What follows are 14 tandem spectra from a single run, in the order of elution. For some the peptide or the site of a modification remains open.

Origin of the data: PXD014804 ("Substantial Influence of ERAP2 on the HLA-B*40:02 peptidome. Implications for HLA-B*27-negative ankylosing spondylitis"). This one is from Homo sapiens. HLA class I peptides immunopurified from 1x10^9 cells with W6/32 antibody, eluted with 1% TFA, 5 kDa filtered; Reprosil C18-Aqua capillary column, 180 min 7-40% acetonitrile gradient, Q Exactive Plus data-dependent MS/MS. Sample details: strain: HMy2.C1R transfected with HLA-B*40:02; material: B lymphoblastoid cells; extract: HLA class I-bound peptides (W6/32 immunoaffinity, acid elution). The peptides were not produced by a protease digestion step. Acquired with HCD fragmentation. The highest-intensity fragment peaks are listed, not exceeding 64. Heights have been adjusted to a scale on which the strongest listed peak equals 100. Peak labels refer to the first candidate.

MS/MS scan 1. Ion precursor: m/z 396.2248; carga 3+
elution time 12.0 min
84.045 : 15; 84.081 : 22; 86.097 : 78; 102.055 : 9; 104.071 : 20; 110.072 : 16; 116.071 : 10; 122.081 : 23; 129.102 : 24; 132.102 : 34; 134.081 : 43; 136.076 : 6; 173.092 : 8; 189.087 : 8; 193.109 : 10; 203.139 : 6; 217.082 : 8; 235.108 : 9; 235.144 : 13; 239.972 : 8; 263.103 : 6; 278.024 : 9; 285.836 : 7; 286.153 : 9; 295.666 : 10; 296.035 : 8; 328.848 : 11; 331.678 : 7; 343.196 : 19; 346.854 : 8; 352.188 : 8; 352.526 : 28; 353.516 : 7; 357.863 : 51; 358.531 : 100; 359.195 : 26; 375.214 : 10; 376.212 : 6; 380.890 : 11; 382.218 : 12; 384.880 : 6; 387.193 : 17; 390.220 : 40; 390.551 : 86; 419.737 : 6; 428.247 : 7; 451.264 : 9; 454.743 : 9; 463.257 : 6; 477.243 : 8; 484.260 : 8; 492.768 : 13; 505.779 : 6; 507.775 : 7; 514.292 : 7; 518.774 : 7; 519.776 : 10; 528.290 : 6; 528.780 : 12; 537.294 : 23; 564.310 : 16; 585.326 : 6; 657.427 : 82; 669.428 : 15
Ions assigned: 132.102: y1 +L, 203.139: y2 +A, 451.264: y7²⁺, 286.153: b2 +RE, 428.247: b6²⁺, 492.768: b7²⁺ +E, 528.290: b8²⁺ +A, 419.737: b6-NH3²⁺, 484.260: b7-NH3²⁺, 519.776: b8-NH3²⁺, 390.220: p-H2O³⁺, 390.551: p-NH3³⁺, 84.045: E-H2O immonium, 84.081: K-NH3 immonium, 86.097: L/I immonium, 102.055: E immonium
Best hit: RERREKEAL (85%)
Formula: C48H87N19O16
Matched intensity: 32%
Cleavages seen: 4 of 8
Taxon: Homo sapiens
Precursor neutral mass: 1185.653 Da

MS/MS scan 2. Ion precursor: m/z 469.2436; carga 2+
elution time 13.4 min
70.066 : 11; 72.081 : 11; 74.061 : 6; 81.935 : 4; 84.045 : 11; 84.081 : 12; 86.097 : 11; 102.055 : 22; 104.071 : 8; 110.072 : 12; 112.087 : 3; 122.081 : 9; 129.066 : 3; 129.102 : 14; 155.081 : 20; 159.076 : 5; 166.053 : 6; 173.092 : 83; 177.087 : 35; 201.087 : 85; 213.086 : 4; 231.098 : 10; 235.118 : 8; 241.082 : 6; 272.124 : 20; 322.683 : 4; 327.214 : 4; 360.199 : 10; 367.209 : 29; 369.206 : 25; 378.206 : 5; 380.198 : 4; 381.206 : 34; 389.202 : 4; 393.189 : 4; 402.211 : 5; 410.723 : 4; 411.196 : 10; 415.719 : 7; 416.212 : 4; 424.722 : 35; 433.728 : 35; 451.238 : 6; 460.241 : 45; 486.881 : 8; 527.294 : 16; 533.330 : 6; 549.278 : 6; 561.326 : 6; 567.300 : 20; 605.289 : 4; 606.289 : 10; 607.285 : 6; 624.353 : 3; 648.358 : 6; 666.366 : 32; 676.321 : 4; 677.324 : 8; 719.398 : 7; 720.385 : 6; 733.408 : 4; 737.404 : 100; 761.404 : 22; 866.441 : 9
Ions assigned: 177.087: y2 +SA, 411.196: y4 +PH, 567.300: y5 +R, 666.366: y6 +V, 737.404: y7 +A, 369.206: y7²⁺, 866.441: y8 +E, 433.728: y8²⁺, 201.087: b2 +AE, 272.124: b3 +A, 527.294: b5 +VR, 761.404: b7 +PH, 381.206: b7²⁺, 424.722: b8²⁺ +S, 159.076: y2-H2O, 393.189: y4-H2O, 648.358: y6-H2O, 719.398: y7-H2O, 720.385: y7-NH3, 360.199: y7-H2O²⁺, 415.719: b8-H2O²⁺, 416.212: b8-NH3²⁺, 173.092: a2, 733.408: a7, 460.241: p-H2O²⁺, 235.118: PH internal, 327.214: AVR internal, 70.066: P immonium, 72.081: V immonium, 84.045: E-H2O immonium, 102.055: E immonium, 110.072: H immonium, 112.087: R-NH3 immonium
Best hit: AEAVRPHSA (90%)
Formula: C39H64N14O13
Matched intensity: 76%
Cleavages seen: 7 of 8
Taxon: Homo sapiens
Precursor neutral mass: 936.473 Da

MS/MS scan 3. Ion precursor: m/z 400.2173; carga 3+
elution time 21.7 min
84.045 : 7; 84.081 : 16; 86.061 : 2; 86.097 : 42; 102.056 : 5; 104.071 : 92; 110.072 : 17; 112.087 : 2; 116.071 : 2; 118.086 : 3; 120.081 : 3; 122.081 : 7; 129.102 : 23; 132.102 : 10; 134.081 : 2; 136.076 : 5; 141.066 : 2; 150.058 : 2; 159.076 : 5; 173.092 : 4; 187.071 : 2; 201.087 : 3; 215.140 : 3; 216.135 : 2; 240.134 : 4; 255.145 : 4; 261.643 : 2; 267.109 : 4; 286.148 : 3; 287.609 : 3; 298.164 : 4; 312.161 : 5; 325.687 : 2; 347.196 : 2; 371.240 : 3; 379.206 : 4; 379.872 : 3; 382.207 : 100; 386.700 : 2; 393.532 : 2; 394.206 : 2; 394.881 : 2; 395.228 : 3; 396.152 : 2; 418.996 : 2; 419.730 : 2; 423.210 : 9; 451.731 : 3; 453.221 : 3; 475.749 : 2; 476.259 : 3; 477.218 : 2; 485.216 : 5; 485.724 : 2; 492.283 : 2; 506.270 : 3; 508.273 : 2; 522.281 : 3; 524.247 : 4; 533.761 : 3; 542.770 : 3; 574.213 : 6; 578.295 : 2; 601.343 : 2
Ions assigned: 150.058: y1 +M, 578.295: y6, 286.148: b2 +RE, 423.210: b3 +H, 522.281: b4 +V, 261.643: b4²⁺, 382.207: b7²⁺ +VAA, 394.206: p-H2O³⁺, 84.045: E-H2O immonium, 84.081: K-NH3 immonium, 102.056: E immonium, 110.072: H immonium, 112.087: R-NH3 immonium
Best hit: REHVVAASKAM (95%)
Formula: C50H87N17O15S
Matched intensity: 35%
Cleavages seen: 6 of 10
Precursor neutral mass: 1197.630 Da

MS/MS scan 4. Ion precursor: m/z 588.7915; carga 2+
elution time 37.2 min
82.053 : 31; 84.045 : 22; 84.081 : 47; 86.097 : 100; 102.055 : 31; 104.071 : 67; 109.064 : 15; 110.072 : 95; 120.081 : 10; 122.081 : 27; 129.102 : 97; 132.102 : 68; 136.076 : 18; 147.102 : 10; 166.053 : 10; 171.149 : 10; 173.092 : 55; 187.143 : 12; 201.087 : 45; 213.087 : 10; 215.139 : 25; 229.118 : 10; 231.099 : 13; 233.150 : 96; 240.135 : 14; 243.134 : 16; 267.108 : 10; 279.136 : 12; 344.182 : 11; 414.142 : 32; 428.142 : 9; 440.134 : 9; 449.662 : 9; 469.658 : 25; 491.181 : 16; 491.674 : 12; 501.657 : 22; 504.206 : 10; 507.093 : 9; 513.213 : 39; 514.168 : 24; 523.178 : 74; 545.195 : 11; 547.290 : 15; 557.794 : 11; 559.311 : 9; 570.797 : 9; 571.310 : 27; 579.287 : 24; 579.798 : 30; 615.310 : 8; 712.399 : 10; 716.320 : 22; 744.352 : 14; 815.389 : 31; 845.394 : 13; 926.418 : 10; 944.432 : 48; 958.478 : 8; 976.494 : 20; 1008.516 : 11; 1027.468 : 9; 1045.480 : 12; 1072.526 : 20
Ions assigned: 132.102: y1 +L, 233.150: y2 +T, 976.494: y9, 201.087: b2 +AE, 716.320: b7, 815.389: b8 +V, 944.432: b9 +E, 1045.480: b10 +T, 215.139: y2-H2O, 344.182: y3-H2O, 958.478: y9-H2O, 926.418: b9-H2O, 1027.468: b10-H2O, 173.092: a2, 84.045: E-H2O immonium, 84.081: K-NH3 immonium, 86.097: L/I immonium, 102.055: E immonium
Best hit: AENSKGEVETL (99%)
Formula: C48H81N13O21
Matched intensity: 40%
Cleavages seen: 5 of 10
Taxon: Homo sapiens
Precursor neutral mass: 1175.568 Da

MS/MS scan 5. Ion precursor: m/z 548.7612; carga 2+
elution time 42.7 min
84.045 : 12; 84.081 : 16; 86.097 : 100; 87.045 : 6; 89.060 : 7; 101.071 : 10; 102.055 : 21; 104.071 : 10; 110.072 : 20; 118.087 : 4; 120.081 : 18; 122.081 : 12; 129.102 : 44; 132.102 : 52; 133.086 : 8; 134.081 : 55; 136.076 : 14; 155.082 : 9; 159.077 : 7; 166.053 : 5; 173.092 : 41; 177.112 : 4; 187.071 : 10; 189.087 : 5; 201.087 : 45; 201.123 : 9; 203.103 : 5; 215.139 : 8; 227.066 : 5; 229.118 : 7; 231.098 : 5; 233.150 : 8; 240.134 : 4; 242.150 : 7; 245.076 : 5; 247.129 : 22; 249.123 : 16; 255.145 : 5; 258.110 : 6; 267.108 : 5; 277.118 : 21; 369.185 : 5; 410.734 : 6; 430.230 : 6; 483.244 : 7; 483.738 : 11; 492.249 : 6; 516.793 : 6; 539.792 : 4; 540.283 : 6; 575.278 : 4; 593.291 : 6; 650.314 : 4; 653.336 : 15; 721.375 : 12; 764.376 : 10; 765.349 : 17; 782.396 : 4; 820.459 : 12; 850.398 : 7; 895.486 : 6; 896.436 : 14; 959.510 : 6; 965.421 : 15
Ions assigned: 132.102: y1 +L, 247.129: y2 +D, 896.436: y7, 201.087: b2 +AE, 430.230: b4 +KT, 593.291: b5 +Y, 850.398: b7 +QE, 965.421: b8 +D, 229.118: y2-H2O, 575.278: b5-H2O, 173.092: a2, 84.045: E-H2O immonium, 84.081: K-NH3 immonium, 86.097: L/I immonium, 101.071: Q immonium, 102.055: E immonium, 136.076: Y immonium
Best hit: AEKTYQEDL (98%)
Formula: C47H73N11O19
Matched intensity: 45%
Cleavages seen: 5 of 8
Taxon: Homo sapiens
Precursor neutral mass: 1095.508 Da

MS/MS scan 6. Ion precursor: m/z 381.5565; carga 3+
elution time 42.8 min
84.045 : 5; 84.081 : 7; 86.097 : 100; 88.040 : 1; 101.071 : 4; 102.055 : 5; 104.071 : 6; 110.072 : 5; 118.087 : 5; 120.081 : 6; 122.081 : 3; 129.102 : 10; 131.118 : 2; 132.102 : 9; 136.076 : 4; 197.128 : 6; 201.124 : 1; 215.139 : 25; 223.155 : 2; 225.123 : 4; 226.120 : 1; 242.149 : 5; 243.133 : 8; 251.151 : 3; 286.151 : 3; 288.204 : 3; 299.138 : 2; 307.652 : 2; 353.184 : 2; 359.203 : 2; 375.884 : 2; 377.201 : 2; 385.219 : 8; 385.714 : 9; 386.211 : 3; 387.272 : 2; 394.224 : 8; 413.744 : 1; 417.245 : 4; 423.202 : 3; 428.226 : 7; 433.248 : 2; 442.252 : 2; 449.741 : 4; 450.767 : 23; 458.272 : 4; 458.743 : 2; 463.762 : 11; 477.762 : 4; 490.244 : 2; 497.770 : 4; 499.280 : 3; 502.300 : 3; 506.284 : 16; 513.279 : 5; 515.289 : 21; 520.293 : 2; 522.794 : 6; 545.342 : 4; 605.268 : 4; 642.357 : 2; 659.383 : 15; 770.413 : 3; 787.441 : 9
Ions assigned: 132.102: y1 +L, 288.204: y2 +R, 417.245: y3 +E, 545.342: y4 +K, 659.383: y5 +N, 787.441: y6 +Q, 394.224: y6²⁺, 450.767: y7²⁺ +I, 515.289: y8²⁺ +E, 243.133: b2 +LE, 428.226: b7²⁺, 506.284: b8²⁺ +R, 642.357: y5-NH3, 770.413: y6-NH3, 385.219: y6-H2O²⁺, 385.714: y6-NH3²⁺, 442.252: y7-NH3²⁺, 225.123: b2-H2O, 497.770: b8-NH3²⁺, 215.139: a2, 375.884: p-NH3³⁺, 242.149: IQ internal, 286.151: ER internal, 84.045: E-H2O immonium, 84.081: K-NH3 immonium, 86.097: L/I immonium, 101.071: Q immonium, 102.055: E immonium
Best hit: LEIQNKERL (99%)
Formula: C49H87N15O16
Matched intensity: 71%
Cleavages seen: 8 of 8
Taxon: Homo sapiens
Precursor neutral mass: 1141.648 Da

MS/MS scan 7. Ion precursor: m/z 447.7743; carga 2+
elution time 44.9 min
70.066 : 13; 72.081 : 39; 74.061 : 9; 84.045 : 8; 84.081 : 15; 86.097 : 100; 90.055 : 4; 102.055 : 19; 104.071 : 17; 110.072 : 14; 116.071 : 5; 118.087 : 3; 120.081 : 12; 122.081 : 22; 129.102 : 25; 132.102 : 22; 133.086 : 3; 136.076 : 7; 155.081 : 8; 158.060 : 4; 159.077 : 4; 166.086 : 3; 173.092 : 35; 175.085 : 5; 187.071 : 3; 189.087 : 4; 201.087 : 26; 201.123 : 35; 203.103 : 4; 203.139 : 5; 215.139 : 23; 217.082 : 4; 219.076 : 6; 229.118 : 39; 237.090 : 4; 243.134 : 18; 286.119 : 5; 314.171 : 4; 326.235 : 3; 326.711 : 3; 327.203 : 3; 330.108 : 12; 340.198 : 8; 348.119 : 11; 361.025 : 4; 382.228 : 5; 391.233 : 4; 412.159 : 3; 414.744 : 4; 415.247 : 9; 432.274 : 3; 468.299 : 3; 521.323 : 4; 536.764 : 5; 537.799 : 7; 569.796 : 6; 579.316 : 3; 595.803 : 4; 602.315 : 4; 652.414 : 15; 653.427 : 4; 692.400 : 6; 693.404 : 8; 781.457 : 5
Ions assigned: 132.102: y1 +L, 203.139: y2 +A, 340.198: y3 +H, 652.414: y6 +ALK, 326.711: y6²⁺, 781.457: y7 +E, 391.233: y7²⁺, 243.134: b2 +LE, 314.171: b3 +A, 382.228: b7²⁺, 215.139: a2, 84.045: E-H2O immonium, 84.081: K-NH3 immonium, 86.097: L/I immonium, 102.055: E immonium, 110.072: H immonium
Best hit: LEALKHAL (99%)
Formula: C41H71N11O11
Matched intensity: 37%
Cleavages seen: 6 of 7
Taxon: Homo sapiens
Precursor neutral mass: 893.534 Da

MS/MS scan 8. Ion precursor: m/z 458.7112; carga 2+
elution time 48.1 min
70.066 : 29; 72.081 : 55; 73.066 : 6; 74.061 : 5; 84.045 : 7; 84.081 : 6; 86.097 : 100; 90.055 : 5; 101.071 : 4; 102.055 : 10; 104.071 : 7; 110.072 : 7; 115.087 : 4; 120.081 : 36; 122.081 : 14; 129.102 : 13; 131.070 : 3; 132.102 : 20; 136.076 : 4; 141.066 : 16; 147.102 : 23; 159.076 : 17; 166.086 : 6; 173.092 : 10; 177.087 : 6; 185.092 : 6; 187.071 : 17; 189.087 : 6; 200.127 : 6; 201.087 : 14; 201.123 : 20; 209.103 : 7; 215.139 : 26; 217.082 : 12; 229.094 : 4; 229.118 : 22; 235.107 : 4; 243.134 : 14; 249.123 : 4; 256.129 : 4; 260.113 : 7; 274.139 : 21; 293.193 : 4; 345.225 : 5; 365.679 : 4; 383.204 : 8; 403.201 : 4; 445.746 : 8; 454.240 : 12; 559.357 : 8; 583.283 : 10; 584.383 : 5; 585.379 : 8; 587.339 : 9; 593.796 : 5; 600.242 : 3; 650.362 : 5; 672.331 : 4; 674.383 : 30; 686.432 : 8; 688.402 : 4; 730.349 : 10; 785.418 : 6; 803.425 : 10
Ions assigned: 132.102: y1 +I, 383.204: y3 +HN, 454.240: y4 +A, 583.283: y5 +E, 730.349: y6 +F, 365.679: y6²⁺, 187.071: b2 +AD, 229.118: y2-NH3, 159.076: a2, 84.045: E-H2O immonium, 86.097: L/I immonium, 102.055: E immonium, 110.072: H immonium, 120.081: F immonium
Best hit: ADFEAHNI (99%)
Formula: C40H57N11O14
Matched intensity: 36%
Cleavages seen: 5 of 7
Taxon: Homo sapiens
Precursor neutral mass: 915.408 Da

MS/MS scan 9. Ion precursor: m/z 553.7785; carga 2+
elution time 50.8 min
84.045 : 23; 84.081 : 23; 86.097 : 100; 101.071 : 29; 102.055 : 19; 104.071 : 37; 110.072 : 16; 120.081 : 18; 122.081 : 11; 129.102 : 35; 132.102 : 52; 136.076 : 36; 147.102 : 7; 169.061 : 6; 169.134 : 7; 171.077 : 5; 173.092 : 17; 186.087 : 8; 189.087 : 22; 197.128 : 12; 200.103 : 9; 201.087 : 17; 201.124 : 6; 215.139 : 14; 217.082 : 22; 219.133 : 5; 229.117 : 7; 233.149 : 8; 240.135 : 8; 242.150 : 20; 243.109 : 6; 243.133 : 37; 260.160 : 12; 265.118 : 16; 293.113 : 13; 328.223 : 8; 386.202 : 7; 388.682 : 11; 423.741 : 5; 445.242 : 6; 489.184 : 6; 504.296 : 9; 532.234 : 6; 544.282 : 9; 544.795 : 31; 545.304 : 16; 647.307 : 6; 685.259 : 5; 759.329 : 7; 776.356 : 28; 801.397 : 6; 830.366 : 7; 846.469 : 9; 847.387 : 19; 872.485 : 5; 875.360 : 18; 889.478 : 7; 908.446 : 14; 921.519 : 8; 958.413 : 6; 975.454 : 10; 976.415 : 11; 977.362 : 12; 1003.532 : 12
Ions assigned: 132.102: y1 +L, 260.160: y2 +Q, 386.202: b3 +KEQ, 647.307: b5 +FN, 776.356: b6 +E, 388.682: b6²⁺, 847.387: b7 +A, 975.454: b8 +Q, 242.150: y2-H2O, 243.133: y2-NH3, 240.135: b2-H2O, 759.329: b6-NH3, 830.366: b7-NH3, 84.045: E-H2O immonium, 84.081: K-NH3 immonium, 86.097: L/I immonium, 101.071: Q immonium, 102.055: E immonium, 120.081: F immonium
Best hit: KEQFNEAQL (99%)
Formula: C48H75N13O17
Matched intensity: 44%
Cleavages seen: 5 of 8
Taxon: Homo sapiens
Precursor neutral mass: 1105.542 Da

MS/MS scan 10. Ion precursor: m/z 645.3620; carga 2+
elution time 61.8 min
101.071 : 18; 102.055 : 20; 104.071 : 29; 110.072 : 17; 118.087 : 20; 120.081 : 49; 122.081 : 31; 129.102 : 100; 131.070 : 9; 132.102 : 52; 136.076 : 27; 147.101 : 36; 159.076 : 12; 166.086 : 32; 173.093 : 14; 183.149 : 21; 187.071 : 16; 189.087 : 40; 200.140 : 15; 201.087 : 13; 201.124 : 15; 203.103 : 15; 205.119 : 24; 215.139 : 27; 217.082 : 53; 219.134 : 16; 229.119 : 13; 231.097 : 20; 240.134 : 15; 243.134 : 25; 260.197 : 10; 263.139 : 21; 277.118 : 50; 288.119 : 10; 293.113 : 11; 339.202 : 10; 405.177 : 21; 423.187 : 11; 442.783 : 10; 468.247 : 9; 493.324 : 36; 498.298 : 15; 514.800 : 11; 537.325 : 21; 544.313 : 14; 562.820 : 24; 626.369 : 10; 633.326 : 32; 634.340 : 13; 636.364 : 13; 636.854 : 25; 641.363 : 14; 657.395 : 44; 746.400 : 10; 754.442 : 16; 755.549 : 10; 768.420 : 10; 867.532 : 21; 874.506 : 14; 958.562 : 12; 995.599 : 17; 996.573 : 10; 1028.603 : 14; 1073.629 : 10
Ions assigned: 166.086: y1 +F, 423.187: y3 +QE, 633.326: y5 +PI, 746.400: y6 +L, 874.506: y7 +K, 1073.629: y9 +AK, 537.325: y9²⁺, 217.082: b2 +SE, 288.119: b3 +A, 544.313: b5 +KK, 657.395: b6 +L, 754.442: b7 +P, 867.532: b8 +I, 995.599: b9 +Q, 498.298: b9²⁺, 562.820: b10²⁺ +E, 277.118: y2-H2O, 405.177: y3-H2O, 189.087: a2, 636.854: p-NH3²⁺, 339.202: PIQ internal, 468.247: PIQE internal, 101.071: Q immonium, 102.055: E immonium, 120.081: F immonium
Best hit: SEAKKLPIQEF (99%)
Formula: C59H96N14O18
Matched intensity: 43%
Cleavages seen: 9 of 10
Taxon: Homo sapiens
Precursor neutral mass: 1288.709 Da

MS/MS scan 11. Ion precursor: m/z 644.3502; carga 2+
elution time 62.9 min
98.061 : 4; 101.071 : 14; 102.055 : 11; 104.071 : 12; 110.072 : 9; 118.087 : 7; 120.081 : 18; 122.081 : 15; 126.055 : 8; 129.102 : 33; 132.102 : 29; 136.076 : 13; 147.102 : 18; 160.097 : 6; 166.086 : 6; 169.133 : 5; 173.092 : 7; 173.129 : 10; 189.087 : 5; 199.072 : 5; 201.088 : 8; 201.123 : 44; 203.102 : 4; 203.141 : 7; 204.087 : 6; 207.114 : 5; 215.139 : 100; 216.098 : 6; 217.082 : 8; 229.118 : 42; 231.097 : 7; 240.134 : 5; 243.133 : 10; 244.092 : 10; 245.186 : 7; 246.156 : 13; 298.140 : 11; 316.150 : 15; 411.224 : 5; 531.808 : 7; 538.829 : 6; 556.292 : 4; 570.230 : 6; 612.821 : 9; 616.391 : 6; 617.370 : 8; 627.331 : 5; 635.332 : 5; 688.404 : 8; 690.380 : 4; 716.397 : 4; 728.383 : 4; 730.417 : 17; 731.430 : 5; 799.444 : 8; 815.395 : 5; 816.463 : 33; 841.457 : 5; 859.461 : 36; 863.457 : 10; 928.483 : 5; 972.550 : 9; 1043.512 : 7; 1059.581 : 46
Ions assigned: 132.102: y1 +L, 245.186: y2 +L, 730.417: y6, 859.461: y7 +E, 972.550: y8 +I, 1059.581: y9 +S, 229.118: b2 +VE, 316.150: b3 +S, 1043.512: b9, 841.457: y7-H2O, 298.140: b3-H2O, 411.224: b4-H2O, 201.123: a2, 101.071: Q immonium, 102.055: E immonium
Best hit: VESIENSRQLL (99%)
Formula: C54H94N16O20
Matched intensity: 37%
Cleavages seen: 6 of 10
Taxon: Homo sapiens
Precursor neutral mass: 1286.686 Da

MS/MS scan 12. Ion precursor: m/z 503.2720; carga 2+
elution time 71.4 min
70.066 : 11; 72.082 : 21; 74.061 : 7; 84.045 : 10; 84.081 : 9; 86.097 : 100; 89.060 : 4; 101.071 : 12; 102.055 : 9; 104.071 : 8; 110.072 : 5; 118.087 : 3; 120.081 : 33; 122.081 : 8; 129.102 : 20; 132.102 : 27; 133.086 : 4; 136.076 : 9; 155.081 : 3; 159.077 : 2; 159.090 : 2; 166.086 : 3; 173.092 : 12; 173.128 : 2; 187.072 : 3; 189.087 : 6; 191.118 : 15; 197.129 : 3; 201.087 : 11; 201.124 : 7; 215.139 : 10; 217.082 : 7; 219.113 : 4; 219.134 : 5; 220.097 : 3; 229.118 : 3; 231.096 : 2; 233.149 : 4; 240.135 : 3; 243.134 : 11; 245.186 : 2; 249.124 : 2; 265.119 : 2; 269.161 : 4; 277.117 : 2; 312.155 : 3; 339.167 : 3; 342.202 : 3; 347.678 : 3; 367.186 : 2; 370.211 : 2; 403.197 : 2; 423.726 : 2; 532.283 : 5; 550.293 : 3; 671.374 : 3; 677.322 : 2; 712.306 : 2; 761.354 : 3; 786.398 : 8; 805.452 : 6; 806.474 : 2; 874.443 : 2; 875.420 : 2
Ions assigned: 132.102: y1 +L, 245.186: y2 +L, 805.452: y6, 201.087: b2 +AE, 761.354: b6, 874.443: b7 +L, 173.092: a2, 84.045: E-H2O immonium, 86.097: L/I immonium, 101.071: Q immonium, 102.055: E immonium, 120.081: F immonium
Best hit: AEQERFLL (50%)
Precursor neutral mass: 1004.529 Da

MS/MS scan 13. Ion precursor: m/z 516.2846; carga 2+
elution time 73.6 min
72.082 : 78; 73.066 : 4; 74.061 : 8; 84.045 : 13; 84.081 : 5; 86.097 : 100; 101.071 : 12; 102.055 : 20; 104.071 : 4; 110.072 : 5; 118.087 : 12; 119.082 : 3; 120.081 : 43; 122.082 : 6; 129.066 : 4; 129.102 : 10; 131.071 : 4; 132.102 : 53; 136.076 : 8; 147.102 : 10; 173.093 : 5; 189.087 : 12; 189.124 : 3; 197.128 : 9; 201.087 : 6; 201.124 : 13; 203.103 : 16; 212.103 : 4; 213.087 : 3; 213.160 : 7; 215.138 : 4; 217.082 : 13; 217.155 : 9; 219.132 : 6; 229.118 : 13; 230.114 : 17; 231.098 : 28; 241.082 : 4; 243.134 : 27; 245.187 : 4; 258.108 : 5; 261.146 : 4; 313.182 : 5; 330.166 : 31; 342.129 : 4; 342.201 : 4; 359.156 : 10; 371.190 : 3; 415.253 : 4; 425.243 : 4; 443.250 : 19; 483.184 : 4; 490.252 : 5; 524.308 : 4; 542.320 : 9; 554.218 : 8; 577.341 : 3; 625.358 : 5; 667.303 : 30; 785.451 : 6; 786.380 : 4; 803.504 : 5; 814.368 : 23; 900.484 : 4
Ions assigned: 132.102: y1 +I, 261.146: y2 +E, 490.252: y4 +TQ, 231.098: b2 +TE, 330.166: b3 +V, 443.250: b4 +L, 542.320: b5 +V, 243.134: y2-H2O, 371.190: y3-H2O, 213.087: b2-H2O, 425.243: b4-H2O, 524.308: b5-H2O, 625.358: b6-H2O, 74.061: a1, 203.103: a2, 415.253: a4, 201.124: VT internal, 212.103: TQ-H2O internal, 213.160: VL internal, 229.118: EV internal, 230.114: TQ internal, 258.108: QE internal, 342.201: EVL internal, 359.156: TQE internal, 72.082: V immonium, 84.045: E-H2O immonium, 86.097: L/I immonium, 101.071: Q immonium, 102.055: E immonium
Best hit: TEVLVTQEI (99%)
Formula: C45H78N10O17
Matched intensity: 64%
Cleavages seen: 6 of 8
Taxon: Homo sapiens
Precursor neutral mass: 1030.555 Da

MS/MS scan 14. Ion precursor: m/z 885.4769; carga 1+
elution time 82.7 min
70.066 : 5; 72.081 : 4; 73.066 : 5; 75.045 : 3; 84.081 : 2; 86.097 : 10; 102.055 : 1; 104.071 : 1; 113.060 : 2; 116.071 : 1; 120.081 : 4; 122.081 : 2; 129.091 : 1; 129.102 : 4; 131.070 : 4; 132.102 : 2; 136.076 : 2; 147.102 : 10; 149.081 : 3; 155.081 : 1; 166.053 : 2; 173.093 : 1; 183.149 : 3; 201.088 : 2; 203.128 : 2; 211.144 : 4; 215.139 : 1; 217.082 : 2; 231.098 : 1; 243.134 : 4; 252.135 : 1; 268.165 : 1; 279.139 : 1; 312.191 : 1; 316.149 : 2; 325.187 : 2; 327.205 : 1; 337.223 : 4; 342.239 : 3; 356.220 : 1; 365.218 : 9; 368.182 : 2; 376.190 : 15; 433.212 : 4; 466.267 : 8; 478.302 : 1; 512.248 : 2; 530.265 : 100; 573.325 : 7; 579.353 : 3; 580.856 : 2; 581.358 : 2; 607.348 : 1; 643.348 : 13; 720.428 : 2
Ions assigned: 166.053: y1 +M[+15.9949], 279.139: y2 +L, 376.190: y3 +P, 433.212: y4 +G, 530.265: y5 +P, 643.348: y6 +L, 243.134: b2 +LE, 356.220: b3 +L, 607.348: b6 +PGP, 720.428: b7 +L, 312.191: y3-CH4SO, 466.267: y5-CH4SO, 215.139: a2, 579.353: a6, 155.081: PG internal, 183.149: LP-CO internal, 211.144: LP internal, 252.135: PGP internal, 268.165: LPG internal, 365.218: LPGP internal, 70.066: P immonium, 86.097: L/I immonium, 102.055: E immonium
Best hit: LELPGPLM[+15.9949] (99%)
Formula: C40H68N8O12S
Matched intensity: 70%
Cleavages seen: 6 of 7
Taxon: Homo sapiens
Precursor neutral mass: 884.470 Da